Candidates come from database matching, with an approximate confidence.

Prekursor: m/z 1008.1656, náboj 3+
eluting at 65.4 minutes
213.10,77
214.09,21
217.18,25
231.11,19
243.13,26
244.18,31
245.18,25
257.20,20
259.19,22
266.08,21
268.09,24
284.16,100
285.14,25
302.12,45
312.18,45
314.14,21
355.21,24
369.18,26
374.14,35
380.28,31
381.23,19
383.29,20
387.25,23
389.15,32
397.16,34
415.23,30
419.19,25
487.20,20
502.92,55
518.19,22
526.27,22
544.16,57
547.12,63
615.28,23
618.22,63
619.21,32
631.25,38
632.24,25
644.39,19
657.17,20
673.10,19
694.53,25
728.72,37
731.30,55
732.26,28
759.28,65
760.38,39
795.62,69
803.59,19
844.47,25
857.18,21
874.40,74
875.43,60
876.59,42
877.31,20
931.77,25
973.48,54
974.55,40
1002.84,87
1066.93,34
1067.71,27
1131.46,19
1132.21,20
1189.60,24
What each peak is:
- 389.15: y3 +LTR
- 518.19: y4 +E
- 631.25: y5 +L
- 759.28: y6 +K
- 380.28: y6^2
- 874.40: y7 +D
- 973.48: y8 +V
- 487.20: y8^2
- 1066.93: y17^2
- 1131.46: y18^2 +E
- 803.59: y19^3 +F
- 231.11: b2 +ET
- 302.12: b3 +A
- 415.23: b4 +L
- 544.16: b5 +E
- 615.28: b6 +A
- 397.16: b4-H2O
- 760.38: y6 M+1
- 974.55: y8 M+1
Leading candidate: ETALEAFEHQDYPFEELVDKLELTR (almost certain)
Elemental formula: C136H204N32O46
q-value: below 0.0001
Source protein: Plipastatin synthase subunit A (ppsA, P39845)
Protein positions: 1352-1376
Measured neutral mass: 3021.475 Da
Order not fixed by the main ion series: E1-T2, H9-L17, L23-R25

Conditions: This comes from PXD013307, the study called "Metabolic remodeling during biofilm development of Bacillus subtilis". The biological source of the sample is Bacillus subtilis subsp. subtilis NCIB 3610 = ATCC 6051 = DSM 10. Sample details: strain: NCIB 3610; material: pellicle biofilm cells; time: 28 h. The protease here was trypsin. The fragments were produced by HCD. Expect fragment mass errors of up to 0.5 m/z.